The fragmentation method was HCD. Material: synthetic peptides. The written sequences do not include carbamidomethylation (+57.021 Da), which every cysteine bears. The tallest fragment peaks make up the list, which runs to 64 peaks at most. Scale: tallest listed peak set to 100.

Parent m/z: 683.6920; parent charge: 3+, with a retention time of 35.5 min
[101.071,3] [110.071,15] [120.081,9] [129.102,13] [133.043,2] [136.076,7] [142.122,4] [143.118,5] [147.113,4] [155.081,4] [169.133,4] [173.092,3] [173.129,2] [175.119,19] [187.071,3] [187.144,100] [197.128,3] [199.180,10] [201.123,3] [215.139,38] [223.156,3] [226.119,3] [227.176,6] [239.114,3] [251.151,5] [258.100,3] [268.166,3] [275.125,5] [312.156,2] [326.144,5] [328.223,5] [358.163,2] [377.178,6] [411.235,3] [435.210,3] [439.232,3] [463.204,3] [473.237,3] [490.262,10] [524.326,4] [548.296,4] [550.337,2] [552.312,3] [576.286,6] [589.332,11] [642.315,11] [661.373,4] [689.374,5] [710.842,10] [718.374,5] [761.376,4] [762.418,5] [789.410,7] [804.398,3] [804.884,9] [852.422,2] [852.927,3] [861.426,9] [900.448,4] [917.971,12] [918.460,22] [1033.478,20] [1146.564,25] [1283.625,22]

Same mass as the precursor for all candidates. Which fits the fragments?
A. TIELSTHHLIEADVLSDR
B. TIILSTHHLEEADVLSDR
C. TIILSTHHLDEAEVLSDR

Answer C: TIILSTHHLDEAEVLSDR.

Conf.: 0.99
Peaks accounted for: a2 at 187.14 | b2 at 215.14 | y10 at 1146.56 | y11 at 1283.63 | y8 at 918.46 | y9 at 1033.48 | y1 at 175.12 | imm. H at 110.07 | y16 2+ at 917.97 | y11 2+ at 642.32 | y5 at 589.33 | y4 at 490.26 | int II-CO at 199.18 | y12 2+ at 710.84 | y15 2+ at 861.43 | y14 2+ at 804.88 | y7 at 789.41 | y3 at 377.18 | int II at 227.18 | b3 at 328.22 | int HH at 275.13 | y6 at 718.37 | int HL at 251.15 | int STH at 326.14 | y8-H2O at 900.45 | b2-H2O at 197.13 | int STHH at 463.20 | int LSTH at 439.23 | int LS at 201.12 | int HL-CO at 223.16 | int TH at 239.11 | y15-H2O 2+ M+1 at 852.93 | y4-NH3 at 473.24 | int LS-CO at 173.13 | y15-H2O 2+ at 852.42 | int LDE at 358.16